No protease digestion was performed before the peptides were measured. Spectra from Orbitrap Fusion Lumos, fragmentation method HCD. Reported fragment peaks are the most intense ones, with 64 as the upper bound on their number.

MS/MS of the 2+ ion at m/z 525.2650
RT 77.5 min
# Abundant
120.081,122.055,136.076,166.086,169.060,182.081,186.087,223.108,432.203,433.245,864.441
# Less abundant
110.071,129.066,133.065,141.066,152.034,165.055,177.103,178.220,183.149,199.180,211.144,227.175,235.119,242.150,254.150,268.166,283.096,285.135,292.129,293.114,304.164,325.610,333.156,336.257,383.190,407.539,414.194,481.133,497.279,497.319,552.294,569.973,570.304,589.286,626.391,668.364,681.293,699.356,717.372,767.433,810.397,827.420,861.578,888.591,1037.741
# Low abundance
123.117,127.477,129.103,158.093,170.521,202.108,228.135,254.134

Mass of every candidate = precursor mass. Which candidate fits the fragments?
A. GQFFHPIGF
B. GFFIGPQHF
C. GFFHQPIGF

A

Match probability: 99%
Peak assignments: 110.071 = imm(H); 120.081 = imm(F); 158.093 = a2; 166.086 = y1; 169.060 = b2-NH3; 183.149 = int. PI-CO; 186.087 = b2; 211.144 = int. PI; 223.108 = y2; 235.119 = int. HP; 268.166 = int. PIG; 285.135 = int. FH; 333.156 = b3; 432.203 = int. FFH; 433.245 = y4; 570.304 = y5; 717.372 = y6; 810.397 = b7-NH3; 827.420 = b7; 864.441 = y7